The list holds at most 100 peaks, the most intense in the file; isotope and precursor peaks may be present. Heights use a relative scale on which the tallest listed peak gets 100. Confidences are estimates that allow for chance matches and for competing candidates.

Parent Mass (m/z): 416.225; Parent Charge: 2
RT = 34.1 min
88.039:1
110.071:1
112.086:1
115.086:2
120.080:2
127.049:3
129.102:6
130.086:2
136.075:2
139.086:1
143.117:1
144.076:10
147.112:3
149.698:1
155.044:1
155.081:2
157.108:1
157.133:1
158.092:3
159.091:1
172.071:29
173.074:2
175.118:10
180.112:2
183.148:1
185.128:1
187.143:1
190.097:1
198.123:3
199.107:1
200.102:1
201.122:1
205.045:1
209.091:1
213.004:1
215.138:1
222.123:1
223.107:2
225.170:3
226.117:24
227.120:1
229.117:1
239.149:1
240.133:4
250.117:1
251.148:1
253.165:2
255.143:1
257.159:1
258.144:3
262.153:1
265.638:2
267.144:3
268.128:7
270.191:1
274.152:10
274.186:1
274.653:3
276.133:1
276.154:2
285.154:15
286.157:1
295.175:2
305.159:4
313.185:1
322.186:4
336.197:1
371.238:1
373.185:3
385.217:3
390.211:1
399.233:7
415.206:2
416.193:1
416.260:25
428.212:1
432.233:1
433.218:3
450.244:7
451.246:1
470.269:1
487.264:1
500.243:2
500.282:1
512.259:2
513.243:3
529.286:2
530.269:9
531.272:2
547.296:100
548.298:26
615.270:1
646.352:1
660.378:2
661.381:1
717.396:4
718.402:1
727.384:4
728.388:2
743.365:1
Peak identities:
175.118  y1 +R
322.186  y2 +F
450.244  y3 +Q
547.296  y4 +P
274.152  y4^2
660.378  y5 +I
717.396  y6 +G
172.071  b2 +NG
285.154  b3 +I
157.108  y1-H2O
158.092  y1-NH3
305.159  y2-NH3
432.233  y3-H2O
433.218  y3-NH3
529.286  y4-H2O
530.269  y4-NH3
265.638  y4-NH3^2
155.044  b2-NH3
267.144  b3-H2O
268.128  b3-NH3
144.076  a2
257.159  a3
198.123  int PQ-CO
226.117  int PQ
276.133  int QF
373.185  int PQF
112.086  immonium R-NH3
120.080  immonium F
173.074  b2 13C
227.120  int PQ 13C
274.653  y4^2 13C
286.157  b3 13C
451.246  y3 13C
531.272  y4-NH3 13C
548.298  y4 13C
661.381  y5 13C
718.402  y6 13C
Possible identities: {"NGIPQFR": "very high, 99%"}
Mods: none | Monoisotopic mass: 830.4399 Da | Explained intensity: 70% | Cleavages seen: 6 of 6 | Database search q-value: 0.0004 | Measured neutral mass: 830.435 Da | Order not fixed by the main ion series: none

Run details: The proteins underwent trypsin digestion. Instrument = Orbitrap Fusion Lumos; fragmentation = HCD.